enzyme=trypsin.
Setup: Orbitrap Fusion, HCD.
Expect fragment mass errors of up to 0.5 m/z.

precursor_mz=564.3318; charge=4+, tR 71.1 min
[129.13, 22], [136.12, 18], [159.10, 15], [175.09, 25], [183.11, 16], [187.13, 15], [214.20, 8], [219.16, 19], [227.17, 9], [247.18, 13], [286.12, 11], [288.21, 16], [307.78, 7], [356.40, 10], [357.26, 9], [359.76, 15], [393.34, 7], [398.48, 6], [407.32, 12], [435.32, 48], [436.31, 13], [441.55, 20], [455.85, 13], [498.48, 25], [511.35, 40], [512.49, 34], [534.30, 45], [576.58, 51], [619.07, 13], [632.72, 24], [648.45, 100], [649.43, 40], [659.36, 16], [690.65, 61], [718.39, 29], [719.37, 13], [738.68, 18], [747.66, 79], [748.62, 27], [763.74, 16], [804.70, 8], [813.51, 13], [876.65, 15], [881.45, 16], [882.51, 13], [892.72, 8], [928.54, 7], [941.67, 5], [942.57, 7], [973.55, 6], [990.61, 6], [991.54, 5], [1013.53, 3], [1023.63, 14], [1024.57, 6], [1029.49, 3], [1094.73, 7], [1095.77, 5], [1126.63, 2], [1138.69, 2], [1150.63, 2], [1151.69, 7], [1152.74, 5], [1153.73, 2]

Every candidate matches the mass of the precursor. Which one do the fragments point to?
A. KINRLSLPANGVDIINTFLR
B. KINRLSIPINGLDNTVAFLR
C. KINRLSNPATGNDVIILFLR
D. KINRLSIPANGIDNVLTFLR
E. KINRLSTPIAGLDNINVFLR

Option E, KINRLSTPIAGLDNINVFLR. For the b and y ions, the match counts are 10 for A, 7 for B, 8 for C, 8 for D and 19 for E.

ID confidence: confident
Marked peaks: 175.09 = y1 | 214.20 = a2 | 288.21 = y2 | 356.40 = b3 | 407.32 = b7++ | 435.32 = y3 | 436.31 = y3 13C | 455.85 = b8++ | 534.30 = y4 | 576.58 = b11++ | 648.45 = y5 | 649.43 = y5 13C | 690.65 = b13++ | 738.68 = b14-H2O++ | 747.66 = b14++ | 813.51 = b7 | 973.55 = y8-NH3 | 990.61 = y8 | 1023.63 = b9 | 1024.57 = b9 13C | 1094.73 = b10 | 1095.77 = b10 13C | 1151.69 = b11 | 1152.74 = b11 13C